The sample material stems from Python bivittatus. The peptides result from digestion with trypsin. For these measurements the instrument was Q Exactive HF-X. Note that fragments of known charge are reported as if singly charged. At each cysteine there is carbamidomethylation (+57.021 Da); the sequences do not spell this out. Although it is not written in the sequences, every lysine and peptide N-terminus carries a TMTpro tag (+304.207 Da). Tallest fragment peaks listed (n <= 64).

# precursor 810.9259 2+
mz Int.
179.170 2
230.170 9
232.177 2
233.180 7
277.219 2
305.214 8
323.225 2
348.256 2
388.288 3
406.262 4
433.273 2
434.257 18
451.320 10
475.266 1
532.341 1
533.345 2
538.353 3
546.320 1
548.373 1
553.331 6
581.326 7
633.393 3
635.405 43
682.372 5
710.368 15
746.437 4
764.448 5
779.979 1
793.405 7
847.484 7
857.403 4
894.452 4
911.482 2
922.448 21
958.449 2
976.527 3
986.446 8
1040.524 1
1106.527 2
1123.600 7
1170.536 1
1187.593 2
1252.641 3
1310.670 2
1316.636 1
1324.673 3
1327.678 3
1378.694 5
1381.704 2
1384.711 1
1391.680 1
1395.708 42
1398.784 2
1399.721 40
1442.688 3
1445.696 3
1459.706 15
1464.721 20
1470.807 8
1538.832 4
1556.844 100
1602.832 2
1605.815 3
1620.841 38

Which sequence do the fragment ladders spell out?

With a charge of 2+, the precursor at m/z 810.9259 amounts to 1619.837 Da as a neutral molecule.

y series, C-terminal residue first, counted from water plus a proton (19.018):
y1 451.320: +432.302 = K(+304.21)
y2 538.353: +87.033 = S
y3 635.405: +97.052 = P
y4 764.448: +129.043 = E
y5 911.482: +147.034 = M(+15.99)
y6 1040.524: +129.042 = E
y7 1187.593: +147.069 = F
Beyond the last y ion, up to the whole peptide (MH+): 433.25 = E with the terminal +304.21

b ladder, read from the N-terminal end, beginning with a proton (1.007):
b1 434.257: +433.250 = E with the terminal +304.21
b2 581.326: +147.069 = F
b3 710.368: +129.042 = E
b4 857.403: +147.035 = M(+15.99)
b5 986.446: +129.043 = E
b7 1170.536: +184.090 = perhaps P + S (order unknown)
Step from the final b ion to the whole peptide (MH+ - H2O): 432.30 = K(+304.21)

EFEM[+15.9949]EPSK, calculated mass 1619.836 Da, is the peptide that was matched.

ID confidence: secure
Peak assignments:
tag ion	305.214
a1	406.262
b1	434.257
y1	451.320
y2	538.353
a2	553.331
b2	581.326
y3	635.405
a3	682.372
b3	710.368
y4-H2O	746.437
y4	764.448
b4-CH4SO	793.405
y5-CH4SO	847.484
b4	857.403
y5-NH3	894.452
y5	911.482
b5-CH4SO	922.448
a5	958.449
y6-CH4SO	976.527
b5	986.446
y6	1040.524
b7-CH4SO	1106.527
y7-CH4SO	1123.600
b7	1170.536
y7	1187.593
p	1620.841